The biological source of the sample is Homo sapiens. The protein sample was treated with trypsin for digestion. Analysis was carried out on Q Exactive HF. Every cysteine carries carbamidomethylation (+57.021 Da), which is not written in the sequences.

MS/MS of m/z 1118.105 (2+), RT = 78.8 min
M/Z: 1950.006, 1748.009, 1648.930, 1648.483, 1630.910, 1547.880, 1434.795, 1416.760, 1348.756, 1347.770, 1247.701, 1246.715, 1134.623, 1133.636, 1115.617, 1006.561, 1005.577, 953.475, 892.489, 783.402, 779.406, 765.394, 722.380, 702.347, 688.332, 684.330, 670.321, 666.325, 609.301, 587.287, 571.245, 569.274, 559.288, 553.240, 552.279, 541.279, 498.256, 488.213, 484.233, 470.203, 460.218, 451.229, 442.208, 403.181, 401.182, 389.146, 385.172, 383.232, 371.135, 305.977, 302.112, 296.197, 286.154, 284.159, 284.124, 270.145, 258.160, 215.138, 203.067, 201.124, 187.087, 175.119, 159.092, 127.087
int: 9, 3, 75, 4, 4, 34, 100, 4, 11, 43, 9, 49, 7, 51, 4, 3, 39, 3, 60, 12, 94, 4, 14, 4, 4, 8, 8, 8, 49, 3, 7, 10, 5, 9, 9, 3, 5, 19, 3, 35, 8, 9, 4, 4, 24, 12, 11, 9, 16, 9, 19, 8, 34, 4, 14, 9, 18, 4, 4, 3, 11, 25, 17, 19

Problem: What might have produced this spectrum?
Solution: VWDSVTLSTLQIIGLGTFER
Confidence: very high, 99%

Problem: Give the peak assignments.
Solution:
m/z 159.092: W immonium
m/z 175.119: y1
m/z 201.124: int(VT)
m/z 203.067: int(DS)
m/z 215.138: int(TL)
m/z 258.160: a2
m/z 286.154: b2
m/z 302.112: int(WD)
m/z 371.135: int(WDS-H2O)
m/z 389.146: int(WDS)
m/z 401.182: b3
m/z 403.181: int(DSVT)
m/z 451.229: y3
m/z 460.218: a4
m/z 470.203: b4-H2O
m/z 488.213: b4
m/z 552.279: y4
m/z 559.288: a5
m/z 569.274: b5-H2O
m/z 587.287: b5
m/z 609.301: y5
m/z 670.321: b6-H2O
m/z 688.332: b6
m/z 722.380: y6
m/z 779.406: y7
m/z 783.402: b7-H2O
m/z 892.489: y8
m/z 1005.577: y9
m/z 1115.617: y10-H2O
m/z 1133.636: y10
m/z 1246.715: y11
m/z 1347.770: y12
m/z 1434.795: y13
m/z 1547.880: y14
m/z 1630.910: y15-H2O
m/z 1648.930: y15
m/z 1748.009: y16

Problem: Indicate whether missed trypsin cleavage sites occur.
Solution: None were missed.

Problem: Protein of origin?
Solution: Echinoderm microtubule-associated protein-like 4 (EML4, Q9HC35), residues 345 to 364.

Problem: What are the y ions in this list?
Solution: y1, y3, y4, y5, y6, y7, y8, y9, y10, y11, y12, y13, y14, y15 and y16.